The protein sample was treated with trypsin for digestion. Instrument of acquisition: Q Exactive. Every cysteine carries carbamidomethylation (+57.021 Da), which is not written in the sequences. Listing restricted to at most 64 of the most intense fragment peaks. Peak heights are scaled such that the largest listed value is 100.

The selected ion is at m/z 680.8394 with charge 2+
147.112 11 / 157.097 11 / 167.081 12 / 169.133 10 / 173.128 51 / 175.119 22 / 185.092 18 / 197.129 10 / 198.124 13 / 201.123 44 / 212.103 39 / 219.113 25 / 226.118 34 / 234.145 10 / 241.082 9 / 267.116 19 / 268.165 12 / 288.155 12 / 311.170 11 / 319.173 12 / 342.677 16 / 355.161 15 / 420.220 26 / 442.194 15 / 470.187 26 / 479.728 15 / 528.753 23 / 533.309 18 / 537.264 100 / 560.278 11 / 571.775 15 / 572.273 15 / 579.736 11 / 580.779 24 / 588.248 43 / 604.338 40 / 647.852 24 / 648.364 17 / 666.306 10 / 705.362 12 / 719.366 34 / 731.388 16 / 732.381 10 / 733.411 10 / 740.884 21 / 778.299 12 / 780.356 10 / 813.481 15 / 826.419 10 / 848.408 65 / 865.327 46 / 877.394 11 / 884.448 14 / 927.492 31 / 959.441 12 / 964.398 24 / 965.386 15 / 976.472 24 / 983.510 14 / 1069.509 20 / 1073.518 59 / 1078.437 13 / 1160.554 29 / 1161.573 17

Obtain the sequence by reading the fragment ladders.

Given a precursor m/z of 680.8394 and a charge of 2+, the neutral mass equals 1359.664 Da.

The y ladder begins at 19.018 (water plus a proton) and is read from the C-terminus:
y1 175.119: +156.101 = R
y3 319.173: +144.054 = a gap that fits G + S (order open)
y4 420.220: +101.047 = T
y5 533.309: +113.089 = L/I
y6 604.338: +71.029 = A
y7 719.366: +115.028 = D
y8 848.408: +129.042 = E
y9 976.472: +128.064 = Q
y10 1073.518: +97.046 = P
y11 1160.554: +87.036 = S
Mass difference, last y ion to MH+: 200.12 = a gap that fits L/I + S, or T + V (order open)

b series, N-terminal residue first, counted from a proton (1.007):
b2 201.123: +200.116 = a gap that fits L/I + S, or T + V (order open)
b3 288.155: +87.032 = S

From these steps alone: <gap 200.116>SPQEDALT<gap 144.054>R. Leu and Ile weigh the same, so both are written L.

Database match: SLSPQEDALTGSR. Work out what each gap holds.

Gap 200.116 -> SL (200.116)
Gap 144.054 -> GS (144.053)
Peptide mass: 1359.663 Da (calculated).

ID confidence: secure, 99%
Annotated peaks: {"int SP-CO": 157.097, "int SP-H2O": 167.081, "a2": 173.128, "y1": 175.119, "int SP": 185.092, "int PQ-CO": 198.124, "b2": 201.123, "int PQ": 226.118, "b3": 288.155, "y3": 319.173, "int PQE": 355.161, "y4": 420.220, "int SPQE": 442.194, "int PQED": 470.187, "y9-H2O++": 479.728, "y10-NH3++": 528.753, "y5": 533.309, "y10++": 537.264, "y11-H2O++": 571.775, "y11-NH3++": 572.273, "y11++": 580.779, "y6": 604.338, "y7": 719.366, "y8": 848.408, "y9-NH3": 959.441, "y9": 976.472, "y10": 1073.518, "y11": 1160.554}